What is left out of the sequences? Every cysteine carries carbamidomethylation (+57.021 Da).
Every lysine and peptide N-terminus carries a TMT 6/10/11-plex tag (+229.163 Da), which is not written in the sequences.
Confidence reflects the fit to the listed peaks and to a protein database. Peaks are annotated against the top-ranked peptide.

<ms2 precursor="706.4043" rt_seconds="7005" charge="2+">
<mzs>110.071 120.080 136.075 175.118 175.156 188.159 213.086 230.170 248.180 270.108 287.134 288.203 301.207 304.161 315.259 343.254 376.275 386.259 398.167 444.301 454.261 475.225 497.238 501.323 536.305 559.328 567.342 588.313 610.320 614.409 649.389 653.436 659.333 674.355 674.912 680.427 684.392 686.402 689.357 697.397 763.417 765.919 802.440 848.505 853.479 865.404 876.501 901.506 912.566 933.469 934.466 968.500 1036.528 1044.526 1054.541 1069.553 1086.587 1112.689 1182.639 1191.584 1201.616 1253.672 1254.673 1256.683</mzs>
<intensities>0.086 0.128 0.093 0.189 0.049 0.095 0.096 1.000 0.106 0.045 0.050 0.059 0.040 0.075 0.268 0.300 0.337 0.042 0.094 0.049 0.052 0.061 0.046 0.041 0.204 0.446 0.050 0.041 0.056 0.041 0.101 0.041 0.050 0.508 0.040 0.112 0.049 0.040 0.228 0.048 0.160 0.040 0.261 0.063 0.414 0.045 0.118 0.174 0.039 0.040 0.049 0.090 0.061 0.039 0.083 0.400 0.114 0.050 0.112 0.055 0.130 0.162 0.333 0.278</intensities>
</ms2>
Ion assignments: y1 = 376.275, y2 = 536.305, y3 = 649.389, y5 = 853.479, y6 = 968.500, y7 = 1069.553, b1 = 343.254, b2 = 444.301, b3 = 559.328, b5 = 763.417, b6 = 876.501, b7 = 1036.528, a1 = 315.259, a6 = 848.505, precursor-H2O++ = 697.397, imm. F = 120.080, intact tag = 230.170
Putative peptide: LTDFGLCK (prob. 0.95)
Calculated monoisotopic mass: 1410.7947 Da; Explained intensity: 48%; Measured neutral mass: 1410.794 Da

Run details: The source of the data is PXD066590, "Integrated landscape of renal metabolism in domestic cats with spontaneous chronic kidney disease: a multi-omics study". The sample was taken from Felis catus. The sample: material: kidney cortex. Proteins were proteolysed with trypsin. Instrument = Orbitrap Fusion Lumos.